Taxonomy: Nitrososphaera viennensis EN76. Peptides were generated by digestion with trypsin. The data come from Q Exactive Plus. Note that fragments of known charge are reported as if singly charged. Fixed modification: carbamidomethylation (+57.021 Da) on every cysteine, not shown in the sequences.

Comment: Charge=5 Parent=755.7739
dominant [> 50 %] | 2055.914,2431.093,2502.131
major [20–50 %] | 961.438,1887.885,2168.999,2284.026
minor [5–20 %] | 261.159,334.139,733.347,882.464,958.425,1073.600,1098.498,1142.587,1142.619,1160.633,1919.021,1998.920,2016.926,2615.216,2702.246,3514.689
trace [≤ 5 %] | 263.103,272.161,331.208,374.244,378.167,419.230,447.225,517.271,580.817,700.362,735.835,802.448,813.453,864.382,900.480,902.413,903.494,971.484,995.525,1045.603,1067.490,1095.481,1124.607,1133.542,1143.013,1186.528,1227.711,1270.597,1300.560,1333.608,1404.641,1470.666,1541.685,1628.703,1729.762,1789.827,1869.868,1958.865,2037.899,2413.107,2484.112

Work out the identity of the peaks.
261.159,b_2
263.103,internal-FD
272.161,internal-TGL
331.208,y_3
334.139,internal-AFD
374.244,b_3
419.230,internal-SLAF
447.225,internal-LAFD
517.271,y_5
580.817,b_11^2
733.347,y_7
802.448,b_7
864.382,y_8
900.480,b_17-17^2
903.494,b_8
961.438,y_9
1045.603,a_10
1073.600,b_10
1098.498,y_10
1142.619,b_11-18
1160.633,b_11
1300.560,y_12
1628.703,y_15
1729.762,y_16
1958.865,y_18
2037.899,y_19-18
2055.914,y_19
2168.999,y_20
2284.026,y_21
2431.093,y_22
2484.112,y_23-18
2502.131,y_23
2615.216,y_24
2702.246,y_25
3514.689,y_33

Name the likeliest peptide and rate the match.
{"FLLDKGQTGLSLAFDLPTQTGRDSDHPMSEGEVGR": "very strong"}

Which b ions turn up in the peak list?
b2, b3, b7, b8, b10 and b11.

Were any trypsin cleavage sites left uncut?
The chain stayed uncut after K5 and R22, which makes 2.

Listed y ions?
y3, y5, y7, y8, y9, y10, y12, y15, y16, y18, y19, y20, y21, y22, y23, y24, y25 and y33.